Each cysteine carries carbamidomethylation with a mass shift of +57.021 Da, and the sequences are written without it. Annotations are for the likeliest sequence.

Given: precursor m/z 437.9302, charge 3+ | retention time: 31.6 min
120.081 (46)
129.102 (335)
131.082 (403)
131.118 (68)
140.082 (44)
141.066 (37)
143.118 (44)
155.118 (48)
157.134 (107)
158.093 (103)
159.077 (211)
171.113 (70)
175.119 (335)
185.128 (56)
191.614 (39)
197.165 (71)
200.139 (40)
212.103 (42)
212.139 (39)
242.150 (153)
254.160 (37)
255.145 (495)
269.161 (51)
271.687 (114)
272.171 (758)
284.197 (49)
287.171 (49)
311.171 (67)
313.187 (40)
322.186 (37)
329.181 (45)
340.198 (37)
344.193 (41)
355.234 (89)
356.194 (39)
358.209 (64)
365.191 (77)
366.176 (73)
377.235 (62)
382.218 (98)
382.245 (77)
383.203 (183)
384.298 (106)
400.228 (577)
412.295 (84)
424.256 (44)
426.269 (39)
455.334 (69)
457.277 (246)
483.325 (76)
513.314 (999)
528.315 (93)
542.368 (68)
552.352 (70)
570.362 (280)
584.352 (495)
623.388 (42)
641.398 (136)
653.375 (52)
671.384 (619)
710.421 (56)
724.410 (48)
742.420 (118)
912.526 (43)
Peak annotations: y1 175.119, y2 272.171, y3 400.228, y4 513.314, y5 584.352, y6 671.384, y7 742.420, y9 912.526, b2 159.077, b3 287.171, b5 457.277, b6 570.362, b7 641.398, y1-NH3 158.093, y2-H2O 254.160, y2-NH3 255.145, y3-H2O 382.218, y3-NH3 383.203, y6-H2O 653.375, y7-H2O 724.410, b2-H2O 141.066, b3-H2O 269.161, b4-H2O 382.245, b6-H2O 552.352, b7-H2O 623.388, b8-H2O 710.421, a2 131.082, a6 542.368, int. IG-CO 143.118, int. LA-CO 157.134, int. IG 171.113, int. LA 185.128, int. AK 200.139, int. LQ 242.150, int. IGL 284.197, int. ALQ 313.187, int. GLAS 329.181, int. IGLA 355.234, int. KIGL 412.295
Candidate: SAKIGLASALQPR, probability 0.99
Mods: none
Calculated mass: 1310.7670 Da
Intensity explained: 81%
Bond coverage: 11 of 12

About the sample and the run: Sample conditions: run type: standard. Note that fragmentation was by HCD. No biological sample was used; the peptides were synthesised.